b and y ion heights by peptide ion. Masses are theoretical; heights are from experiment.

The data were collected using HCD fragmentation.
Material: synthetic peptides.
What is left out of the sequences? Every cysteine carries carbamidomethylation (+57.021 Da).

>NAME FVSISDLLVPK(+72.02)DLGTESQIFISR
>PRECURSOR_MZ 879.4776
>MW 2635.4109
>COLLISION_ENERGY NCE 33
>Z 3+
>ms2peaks
m_z:1137.5898 intensity:100 assignment:y10, m_z:850.4781 intensity:59 assignment:y7, m_z:522.3035 intensity:55 assignment:y4, m_z:1365.7009 intensity:54 assignment:y12, m_z:831.9385 intensity:48 assignment:y14^2, m_z:262.1510 intensity:46 assignment:y2, m_z:175.1190 intensity:41 assignment:y1, m_z:1080.5684 intensity:37 assignment:y9, m_z:979.5208 intensity:37 assignment:y8, m_z:247.1441 intensity:33 assignment:b2,
m_z:1662.8698 intensity:23 assignment:y14, m_z:635.3875 intensity:23 assignment:y5, m_z:334.1761 intensity:15 assignment:b3, m_z:375.2350 intensity:15 assignment:y3, m_z:534.2922 intensity:14 assignment:b5

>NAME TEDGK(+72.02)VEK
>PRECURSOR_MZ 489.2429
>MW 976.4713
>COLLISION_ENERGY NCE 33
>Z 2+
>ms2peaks
m_z:147.1128 intensity:100 assignment:y1, m_z:575.3399 intensity:83 assignment:y4, m_z:375.2238 intensity:25 assignment:y3, m_z:231.0975 intensity:16 assignment:b2, m_z:632.3614 intensity:6 assignment:y5

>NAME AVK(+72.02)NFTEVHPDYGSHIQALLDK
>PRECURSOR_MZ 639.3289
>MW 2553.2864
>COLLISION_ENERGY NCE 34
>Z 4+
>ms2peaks
m_z:728.8752 intensity:100 assignment:y13^2, m_z:1456.7430 intensity:64 assignment:y13, m_z:147.1128 intensity:54 assignment:y1, m_z:262.1397 intensity:53 assignment:y2, m_z:171.1128 intensity:39 assignment:b2, m_z:371.2289 intensity:38 assignment:b3, m_z:687.4036 intensity:36 assignment:y6, m_z:961.9839 intensity:36 assignment:y17^2, m_z:797.4046 intensity:34 assignment:y14^2, m_z:622.8353 intensity:33 assignment:y11^2,
m_z:375.2238 intensity:31 assignment:y3, m_z:800.4876 intensity:31 assignment:y7, m_z:559.3450 intensity:26 assignment:y5, m_z:1035.5182 intensity:19 assignment:y18^2, m_z:1310.6376 intensity:18 assignment:b11, m_z:690.6812 intensity:18 assignment:y18^3, m_z:1244.6633 intensity:16 assignment:y11, m_z:488.3079 intensity:14 assignment:y4, m_z:641.6584 intensity:13 assignment:y17^3, m_z:1359.6903 intensity:12 assignment:y12,
m_z:1092.5397 intensity:12 assignment:y19^2, m_z:313.1870 intensity:12 assignment:y8^3, m_z:846.9388 intensity:11 assignment:y15^2, m_z:1195.6106 intensity:10 assignment:b10, m_z:399.2084 intensity:10 assignment:b10^3, m_z:1081.6000 intensity:10 assignment:y10, m_z:469.2769 intensity:10 assignment:y8^2, m_z:541.3036 intensity:9 assignment:y10^2, m_z:937.5466 intensity:9 assignment:y8, m_z:728.6955 intensity:8 assignment:y19^3,
m_z:911.4601 intensity:8 assignment:y16^2, m_z:795.4009 intensity:7 assignment:y20^3, m_z:680.3488 intensity:5 assignment:y12^2, m_z:1024.5786 intensity:5 assignment:y9, m_z:531.9388 intensity:5 assignment:y14^3, m_z:564.9617 intensity:5 assignment:y15^3, m_z:655.8224 intensity:4 assignment:b11^2, m_z:1593.8020 intensity:4 assignment:y14, m_z:342.1977 intensity:3 assignment:y9^3

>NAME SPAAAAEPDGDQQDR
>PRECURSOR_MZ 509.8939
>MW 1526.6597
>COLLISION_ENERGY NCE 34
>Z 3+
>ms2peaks
m_z:175.1190 intensity:100 assignment:y1, m_z:418.2045 intensity:53 assignment:y3, m_z:398.2034 intensity:21 assignment:b5, m_z:185.0921 intensity:6 assignment:b2, m_z:256.1292 intensity:5 assignment:b3, m_z:718.3115 intensity:3 assignment:y6, m_z:327.1663 intensity:1 assignment:b4, m_z:417.1729 intensity:1 assignment:y7^2